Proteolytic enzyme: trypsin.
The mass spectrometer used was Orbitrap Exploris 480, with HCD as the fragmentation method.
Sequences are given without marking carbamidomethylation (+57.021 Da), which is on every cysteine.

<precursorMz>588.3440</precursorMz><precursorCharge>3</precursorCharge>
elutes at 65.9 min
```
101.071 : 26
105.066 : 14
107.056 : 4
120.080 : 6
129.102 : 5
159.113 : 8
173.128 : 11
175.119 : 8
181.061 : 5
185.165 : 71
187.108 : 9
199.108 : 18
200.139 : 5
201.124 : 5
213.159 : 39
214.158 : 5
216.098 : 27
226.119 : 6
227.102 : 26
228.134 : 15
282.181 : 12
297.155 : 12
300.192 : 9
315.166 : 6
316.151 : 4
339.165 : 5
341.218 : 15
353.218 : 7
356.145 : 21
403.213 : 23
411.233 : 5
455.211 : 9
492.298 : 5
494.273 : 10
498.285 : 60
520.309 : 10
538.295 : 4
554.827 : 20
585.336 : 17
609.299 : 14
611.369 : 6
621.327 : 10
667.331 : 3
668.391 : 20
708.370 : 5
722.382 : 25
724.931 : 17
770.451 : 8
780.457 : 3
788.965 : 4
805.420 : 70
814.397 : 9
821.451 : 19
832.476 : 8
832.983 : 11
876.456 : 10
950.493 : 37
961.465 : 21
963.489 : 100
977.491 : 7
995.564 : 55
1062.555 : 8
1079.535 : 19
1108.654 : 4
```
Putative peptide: VSQLNLLPQGKPEALR, probability 99%
Elemental formula: C78H135N23O23
Neutral mass: 1762.010 Da
Annotated peaks: imm(Q) (101.071); a2 (159.113); y1 (175.119); b2 (187.108); b3-H2O (297.155); b3 (315.166); int LNL (341.218); int PQGK (411.233); y9++ (498.285); y10++ (554.827); y5 (585.336); y11++ (611.369); y12++ (668.391); y13++ (724.931); y7 (770.451); y14++ (788.965); y15++ (832.476); y15++ M+1 (832.983); y9 (995.564); y10 (1108.654)
Apparently also in the isolation window: IVSAPSEGLFR [z=2] - b2 (213.159); b3 (300.192); y6 (708.370); y7 (805.420); y8 (876.456); y9 (963.489); y10 (1062.555)